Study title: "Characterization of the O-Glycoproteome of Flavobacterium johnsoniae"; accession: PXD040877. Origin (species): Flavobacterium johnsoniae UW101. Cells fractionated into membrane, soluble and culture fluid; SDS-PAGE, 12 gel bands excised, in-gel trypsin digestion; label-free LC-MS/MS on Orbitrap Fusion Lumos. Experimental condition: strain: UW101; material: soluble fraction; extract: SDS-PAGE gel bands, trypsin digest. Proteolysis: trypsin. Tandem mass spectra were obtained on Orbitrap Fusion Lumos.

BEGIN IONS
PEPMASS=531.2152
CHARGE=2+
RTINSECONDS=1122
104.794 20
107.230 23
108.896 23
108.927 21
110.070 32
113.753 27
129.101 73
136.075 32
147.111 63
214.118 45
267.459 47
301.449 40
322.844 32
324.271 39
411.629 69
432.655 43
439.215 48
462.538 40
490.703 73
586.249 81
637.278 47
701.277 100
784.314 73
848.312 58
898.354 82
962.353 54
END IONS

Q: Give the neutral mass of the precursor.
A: 1060.416 Da, which is the difference m/z − 1.00728 multiplied by 2.

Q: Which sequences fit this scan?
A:
1) VNM(ox)DM(ox)YEK (confidence 0.99)

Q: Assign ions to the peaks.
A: [(701.28, "y5"), (898.35, "y7-CH4SO"), (586.25, "y4"), (129.10, "y1-H2O"), (784.31, "y6-CH4SO"), (147.11, "y1"), (848.31, "y6"), (962.35, "y7"), (439.22, "y3"), (637.28, "y5-CH4SO"), (214.12, "b2"), (136.08, "immonium Y")]

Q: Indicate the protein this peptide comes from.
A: Nicotinate-nucleotide adenylyltransferase (Fjoh_2441, A5FH54), residues 269 to 276.

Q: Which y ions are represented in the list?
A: y1, y3, y4, y5, y6 and y7.